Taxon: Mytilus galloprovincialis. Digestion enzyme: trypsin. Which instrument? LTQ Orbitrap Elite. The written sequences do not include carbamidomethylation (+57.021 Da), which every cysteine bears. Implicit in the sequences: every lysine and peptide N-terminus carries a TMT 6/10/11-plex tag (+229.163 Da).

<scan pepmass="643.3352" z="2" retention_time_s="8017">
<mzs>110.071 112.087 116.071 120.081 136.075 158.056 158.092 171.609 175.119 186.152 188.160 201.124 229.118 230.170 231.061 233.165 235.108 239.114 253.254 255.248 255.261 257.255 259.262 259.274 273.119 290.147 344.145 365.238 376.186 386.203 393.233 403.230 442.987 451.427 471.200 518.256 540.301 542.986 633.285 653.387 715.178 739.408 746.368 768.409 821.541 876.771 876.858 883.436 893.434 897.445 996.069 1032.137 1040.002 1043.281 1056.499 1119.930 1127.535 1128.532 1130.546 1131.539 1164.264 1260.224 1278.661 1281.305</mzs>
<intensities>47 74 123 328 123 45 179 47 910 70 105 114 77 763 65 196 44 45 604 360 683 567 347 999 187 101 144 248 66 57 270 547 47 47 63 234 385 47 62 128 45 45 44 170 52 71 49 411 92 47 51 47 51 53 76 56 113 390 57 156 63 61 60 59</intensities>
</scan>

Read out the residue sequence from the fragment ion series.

Charge 2+ and m/z 643.3352 put the neutral mass of the precursor at 1284.656 Da.

y fragments, read from the C-terminus, starting with one water and one proton (19.018):
y1 175.119: +156.101 = R
y2 290.147: +115.028 = D
y3 403.230: +113.083 = L/I
y4 518.256: +115.026 = D
y5 633.285: +115.029 = D
y6 746.368: +113.083 = L/I
y7 893.434: +147.066 = F
Subtracting the last y ion from MH+: 392.23 = Y with the terminal +229.16

In the b series, reading runs from the N-terminus and begins at a proton (1.007):
b1 393.233: +392.226 = Y with the terminal +229.16
b2 540.301: +147.068 = F
b3 653.387: +113.086 = L/I
b4 768.409: +115.022 = D
b5 883.436: +115.027 = D
Last b ion to MH+ minus water: 384.22 = residues not identified by this step

matched_peptide = YFLDDLDR; calculated_mass = 1284.655 Da. These steps cannot tell L from I.

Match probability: 0.99
Labelled peaks:
175.12  y1
290.15  y2
403.23  y3
518.26  y4
633.29  y5
746.37  y6
893.43  y7
393.23  b1
540.30  b2
653.39  b3
768.41  b4
883.44  b5
158.09  y1-NH3
273.12  y2-NH3
386.20  y3-NH3
365.24  a1
344.15  LDD internal
376.19  FLD internal
112.09  immonium R-NH3
120.08  immonium F
136.08  immonium Y
230.17  tag ion